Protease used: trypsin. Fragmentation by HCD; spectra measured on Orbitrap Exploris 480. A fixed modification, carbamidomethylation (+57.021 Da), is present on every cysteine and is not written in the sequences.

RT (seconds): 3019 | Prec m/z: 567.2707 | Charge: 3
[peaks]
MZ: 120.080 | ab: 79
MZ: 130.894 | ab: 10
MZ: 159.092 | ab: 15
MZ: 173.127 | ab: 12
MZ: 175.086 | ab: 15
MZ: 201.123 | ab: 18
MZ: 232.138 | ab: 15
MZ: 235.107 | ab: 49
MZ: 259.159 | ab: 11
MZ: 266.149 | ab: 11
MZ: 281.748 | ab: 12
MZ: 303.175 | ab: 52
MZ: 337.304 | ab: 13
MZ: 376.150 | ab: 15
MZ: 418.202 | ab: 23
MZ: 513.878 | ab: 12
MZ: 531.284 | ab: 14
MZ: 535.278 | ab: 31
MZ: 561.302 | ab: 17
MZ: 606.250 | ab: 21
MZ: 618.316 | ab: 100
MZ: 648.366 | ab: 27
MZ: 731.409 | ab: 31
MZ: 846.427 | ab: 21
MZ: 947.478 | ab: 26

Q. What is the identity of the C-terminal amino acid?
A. R = arginine.

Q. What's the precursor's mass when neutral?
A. Taking the proton mass 1.00728 off the m/z and then multiplying by 3 gives 1698.790 Da.

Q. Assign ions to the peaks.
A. y2 +QR = 303.175, y3 +D = 418.202, y4 +L = 531.284, y4²⁺ = 266.149, y5 +S = 618.316, y6 +I = 731.409, y7 +D = 846.427, y8 +T = 947.478, b6 = 606.250, a2 = 235.107, internal IS-CO = 173.127, internal IS = 201.123, Imm-F = 120.080

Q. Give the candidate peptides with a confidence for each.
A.
- DFGTNAFTDISLDQR (99%)

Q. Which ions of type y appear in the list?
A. y2, y3, y4, y5, y6, y7 and y8.

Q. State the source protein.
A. C-type lectin domain-containing protein (clec-266, H2KZ07), residues 69 to 83.